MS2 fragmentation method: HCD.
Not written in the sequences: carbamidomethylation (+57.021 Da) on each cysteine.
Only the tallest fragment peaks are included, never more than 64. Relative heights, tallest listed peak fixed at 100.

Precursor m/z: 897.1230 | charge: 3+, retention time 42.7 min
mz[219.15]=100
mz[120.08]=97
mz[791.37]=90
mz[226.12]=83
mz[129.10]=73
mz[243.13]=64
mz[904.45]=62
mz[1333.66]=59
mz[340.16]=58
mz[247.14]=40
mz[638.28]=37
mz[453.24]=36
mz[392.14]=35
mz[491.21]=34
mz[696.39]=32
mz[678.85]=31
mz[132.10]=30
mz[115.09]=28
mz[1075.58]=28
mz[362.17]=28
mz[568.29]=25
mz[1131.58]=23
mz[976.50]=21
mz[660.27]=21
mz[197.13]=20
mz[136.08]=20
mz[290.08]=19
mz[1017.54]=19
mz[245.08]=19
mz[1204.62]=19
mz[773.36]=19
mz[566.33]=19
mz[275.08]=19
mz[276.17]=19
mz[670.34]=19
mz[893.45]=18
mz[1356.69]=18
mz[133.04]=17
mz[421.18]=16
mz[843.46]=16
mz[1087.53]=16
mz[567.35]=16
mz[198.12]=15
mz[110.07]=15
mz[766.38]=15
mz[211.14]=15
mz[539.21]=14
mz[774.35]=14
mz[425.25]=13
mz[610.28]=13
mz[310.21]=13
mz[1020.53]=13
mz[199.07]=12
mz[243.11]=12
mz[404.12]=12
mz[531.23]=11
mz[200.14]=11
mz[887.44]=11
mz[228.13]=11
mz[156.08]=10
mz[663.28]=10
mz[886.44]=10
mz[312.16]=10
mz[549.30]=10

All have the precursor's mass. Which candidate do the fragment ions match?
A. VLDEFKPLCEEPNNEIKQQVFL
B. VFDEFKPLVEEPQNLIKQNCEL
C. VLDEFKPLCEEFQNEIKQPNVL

The answer is B.

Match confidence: 0.99
Peak assignments: 120.08 imm F, 132.10 y1+, 133.04 imm C(cam), 198.12 int. PQ-CO, 200.14 int. NL-CO, 211.14 int. PL, 219.15 a2+, 226.12 int. PQ, 228.13 int. NL, 243.11 int. QN, 243.13 y2-H2O+, 245.08 int. DE, 247.14 b2+, 275.08 int. NC, 276.17 int. FK, 290.08 int. CE, 310.21 int. PLV, 340.16 int. PQN, 362.17 b3+, 392.14 int. FDE, 404.12 int. NCE, 421.18 y3+, 453.24 int. PQNL, 491.21 b4+, 531.23 int. KQNC, 539.21 int. FDEF, 566.33 int. PQNLI, 568.29 int. PLVEE, 610.28 a5+, 638.28 b5+, 663.28 y5+, 670.34 y11-NH3++, 678.85 y11++, 766.38 b6+, 773.36 y6-H2O+, 791.37 y6+, 886.44 y7-H2O+, 887.44 y7-NH3+, 893.45 b15++, 904.45 y7+, 976.50 b8+, 1017.54 y8+, 1075.58 b9+, 1131.58 y9+, 1204.62 b10+, 1333.66 b11+, 1356.69 y11+